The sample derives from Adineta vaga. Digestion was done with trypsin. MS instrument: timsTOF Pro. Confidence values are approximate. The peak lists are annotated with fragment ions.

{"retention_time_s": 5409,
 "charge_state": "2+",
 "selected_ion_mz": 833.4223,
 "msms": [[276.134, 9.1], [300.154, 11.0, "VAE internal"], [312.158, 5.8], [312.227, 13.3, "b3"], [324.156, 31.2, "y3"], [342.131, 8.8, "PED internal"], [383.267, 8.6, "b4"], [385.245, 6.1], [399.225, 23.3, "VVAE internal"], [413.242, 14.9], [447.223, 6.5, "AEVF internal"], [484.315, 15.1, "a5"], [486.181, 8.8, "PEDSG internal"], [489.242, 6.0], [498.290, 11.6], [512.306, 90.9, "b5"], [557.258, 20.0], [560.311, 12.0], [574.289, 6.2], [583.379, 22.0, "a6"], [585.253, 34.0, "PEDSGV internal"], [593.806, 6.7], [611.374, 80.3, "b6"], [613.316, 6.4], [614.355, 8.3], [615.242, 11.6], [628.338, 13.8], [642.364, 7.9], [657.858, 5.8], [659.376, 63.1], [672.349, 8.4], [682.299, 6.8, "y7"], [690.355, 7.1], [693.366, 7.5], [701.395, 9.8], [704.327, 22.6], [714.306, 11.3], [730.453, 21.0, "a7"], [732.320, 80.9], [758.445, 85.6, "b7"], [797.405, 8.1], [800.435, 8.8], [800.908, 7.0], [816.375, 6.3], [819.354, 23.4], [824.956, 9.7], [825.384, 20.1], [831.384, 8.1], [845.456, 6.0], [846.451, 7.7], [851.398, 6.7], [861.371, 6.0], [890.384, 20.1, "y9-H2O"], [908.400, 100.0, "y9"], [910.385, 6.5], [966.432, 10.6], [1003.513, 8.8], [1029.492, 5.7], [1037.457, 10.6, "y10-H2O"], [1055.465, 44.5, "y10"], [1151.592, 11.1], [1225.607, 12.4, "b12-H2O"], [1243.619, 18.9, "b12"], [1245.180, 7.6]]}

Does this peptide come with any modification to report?
No, there is none to report.

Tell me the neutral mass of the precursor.
First m/z − 1.00728, then × 2: 1664.830 Da.

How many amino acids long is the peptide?
Residue count: 16.

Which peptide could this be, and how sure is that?
LVVAEVFPEDSGVFSA (prob. 0.99)

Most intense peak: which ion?
Peak m/z 908.400 -> y9: the last 9 residues (PEDSGVFSA), charge 1+.

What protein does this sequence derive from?
non-specific serine/threonine protein kinase (EDS130_LOCUS7710, A0A813X2V2, Adineta ricciae), residues 5749 to 5764; number of other genes with the same peptide: 8.

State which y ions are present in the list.
y3, y7, y9 and y10.